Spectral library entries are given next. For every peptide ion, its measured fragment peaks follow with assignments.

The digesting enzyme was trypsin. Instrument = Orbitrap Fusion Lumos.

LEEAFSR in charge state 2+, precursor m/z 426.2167
(102.055,0.06) imm(E)
(110.071,0.04)
(112.087,0.04) imm(R-NH3)
(115.087,0.02)
(116.070,0.02)
(120.081,0.09) imm(F)
(129.066,0.06)
(129.102,0.04)
(130.086,0.03)
(141.066,0.02)
(147.113,0.06)
(157.108,0.06) y1-H2O+
(158.092,0.07) y1-NH3+
(169.061,0.04)
(175.119,0.30) y1+
(183.149,0.04)
(184.126,0.02)
(186.087,0.08)
(197.128,0.19)
(200.103,0.03)
(201.087,0.03) internal-EA
(211.143,0.02)
(215.139,0.47) a2+
(225.171,0.11)
(235.108,0.02) internal-FS
(242.197,0.04)
(243.133,0.15) b2+
(245.124,0.07) y2-NH3+
(257.160,0.03)
(262.150,0.08) y2+
(270.192,0.08)
(288.203,0.02)
(294.180,0.12)
(308.198,0.02)
(315.129,0.06)
(330.128,0.02) internal-EEA
(367.243,0.03)
(392.191,0.06) y3-NH3+
(409.216,0.15) y3+
(416.262,0.05)
(480.256,0.28) y4+
(484.325,0.06)
(520.239,0.04)
(521.338,0.02)
(537.266,0.02)
(549.384,0.08)
(553.320,0.22)
(564.355,0.04)
(573.268,0.03)
(577.381,0.12)
(581.376,0.31)
(591.287,0.10) y5-H2O+
(592.277,0.05) y5-NH3+
(608.303,0.09)
(609.298,0.77) y5+
(648.455,0.10)
(666.404,0.07)
(676.454,0.06)
(694.458,0.09)
(720.327,0.09) y6-H2O+
(738.340,0.42) y6+
(791.510,0.06)
(833.534,0.11)
(850.561,1.00)
ID confidence: almost certain, 99%

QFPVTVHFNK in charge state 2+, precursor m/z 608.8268
(104.053,0.09)
(110.071,0.11) imm(H)
(120.080,0.12) imm(F)
(129.102,0.16) y1-H2O+
(136.075,0.08)
(147.112,0.06) y1+
(158.100,0.11)
(169.097,0.07)
(169.133,0.18)
(175.119,0.11)
(186.090,0.06)
(187.108,0.07)
(197.128,0.07)
(203.120,0.40)
(215.102,0.09)
(226.082,0.10)
(230.128,0.34)
(231.112,0.42)
(240.133,0.07)
(244.092,0.06)
(248.139,0.42) a2+
(258.123,0.15) b2-H2O+
(261.154,0.07) y2+
(276.133,0.08) b2+
(285.133,0.10)
(298.176,0.05) internal-PVT
(314.169,0.06) y5-NH3++
(338.182,0.06) internal-TVH
(346.141,0.08)
(356.159,0.05) b3-NH3+
(379.234,0.05)
(387.268,0.05)
(397.247,0.05) internal-PVTV
(408.224,0.11) y3+
(458.297,0.07)
(506.308,0.07)
(516.311,0.07)
(528.257,0.06) y4-NH3+
(534.303,0.14) internal-PVTVH
(545.283,0.28) y4+
(587.348,0.09)
(602.322,0.12)
(644.349,0.12) y5+
(681.372,0.13) internal-PVTVHF
(701.390,0.28)
(717.338,0.09)
(745.397,0.33) y6+
(795.410,0.07)
(802.440,0.23)
(816.418,0.14)
(844.467,0.13) y7+
(903.484,0.17)
(924.495,0.08) y8-NH3+
(937.429,0.05)
(941.518,1.00) y8+
(945.461,0.28)
(974.522,0.15)
(1073.557,0.31)
(1184.588,0.05)
(1199.635,0.10)
(1202.604,0.13)
(1302.668,0.10)
(1515.765,0.26)
(1615.840,0.08)
ID confidence: almost certain, 99%

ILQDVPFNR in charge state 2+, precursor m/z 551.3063
(101.071,0.08) imm(Q)
(110.071,0.01)
(131.117,0.02)
(136.075,0.01)
(175.119,0.07) y1+
(183.148,0.02)
(199.180,0.38) a2+
(211.144,0.01)
(215.139,0.02)
(225.123,0.01)
(226.082,0.03)
(227.065,0.02)
(227.175,0.13) b2+
(242.149,0.06) internal-LQ
(244.092,0.09) internal-QD
(272.133,0.02) y2-NH3+
(289.161,0.02) y2+
(290.146,0.01)
(291.149,0.02)
(298.139,0.02)
(325.150,0.02)
(326.134,0.01)
(328.186,0.01)
(343.160,0.06) internal-QDV
(355.233,0.03) b3+
(357.176,0.08) internal-LQD
(359.170,0.02) internal-PFN
(428.248,0.02)
(436.229,0.04) y3+
(456.244,0.04) internal-LQDV
(470.260,0.06) b4+
(473.248,0.01)
(499.229,0.01)
(516.256,0.10) y4-NH3+
(533.282,1.00) y4+
(534.206,0.01)
(615.320,0.02) y5-NH3+
(632.350,0.48) y5+
(730.349,0.01) y6-NH3+
(747.377,0.49) y6+
(857.423,0.27) y7-H2O+
(858.409,0.17) y7-NH3+
(875.435,0.65) y7+
(988.518,0.12) y8+
ID confidence: almost certain, 99%